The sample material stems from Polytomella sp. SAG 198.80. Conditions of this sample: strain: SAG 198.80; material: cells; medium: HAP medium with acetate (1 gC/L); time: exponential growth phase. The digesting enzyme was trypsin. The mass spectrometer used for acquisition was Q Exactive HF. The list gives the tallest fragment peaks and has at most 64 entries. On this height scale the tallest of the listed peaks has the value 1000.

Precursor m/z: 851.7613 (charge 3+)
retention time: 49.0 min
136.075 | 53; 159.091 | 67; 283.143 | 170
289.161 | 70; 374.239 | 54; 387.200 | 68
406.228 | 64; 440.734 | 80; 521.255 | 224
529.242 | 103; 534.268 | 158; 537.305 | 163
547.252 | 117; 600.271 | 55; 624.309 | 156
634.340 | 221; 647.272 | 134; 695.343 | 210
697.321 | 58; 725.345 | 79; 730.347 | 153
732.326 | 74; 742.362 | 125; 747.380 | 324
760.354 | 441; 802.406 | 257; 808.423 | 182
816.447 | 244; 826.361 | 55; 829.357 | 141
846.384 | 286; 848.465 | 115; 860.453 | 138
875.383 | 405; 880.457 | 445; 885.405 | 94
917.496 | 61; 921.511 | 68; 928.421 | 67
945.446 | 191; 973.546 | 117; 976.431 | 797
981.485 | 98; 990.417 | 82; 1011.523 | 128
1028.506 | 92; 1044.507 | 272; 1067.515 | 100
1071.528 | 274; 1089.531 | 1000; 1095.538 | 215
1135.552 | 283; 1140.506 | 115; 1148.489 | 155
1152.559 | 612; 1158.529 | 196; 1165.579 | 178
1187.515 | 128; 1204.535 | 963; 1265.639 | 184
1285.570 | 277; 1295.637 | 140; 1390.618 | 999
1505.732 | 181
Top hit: ANM[Oxidation]TIANNVTELIGNTPM[Oxidation]VYLNK [fairly high, 90%]
Chemical formula: C109H181N29O37S2; Calculated mass: 2552.2615 Da; Explained intensity: 24%; Bonds covered: 10 of 22; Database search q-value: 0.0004; Protein: Cysteine synthase (A6XGU9); Location: 12-34; Observed mass: 2552.262 Da; Order taken from the database: A1-I5, A6-N7, T10-L12, N15-T16, P17-V19, L21-K23
Interpreted peaks:
  374.239 y3
  537.305 y4
  880.457 y7
  440.734 y7²⁺
  1095.538 y9
  1152.559 y10
  1265.639 y11
  547.252 b5
  732.326 b7
  846.384 b8
  945.446 b9
  1135.552 y10-NH3
  529.242 b5-H2O
  600.271 b6-H2O
  829.357 b8-NH3
  928.421 b9-NH3
  1158.529 b11-NH3
  136.075 Imm-Y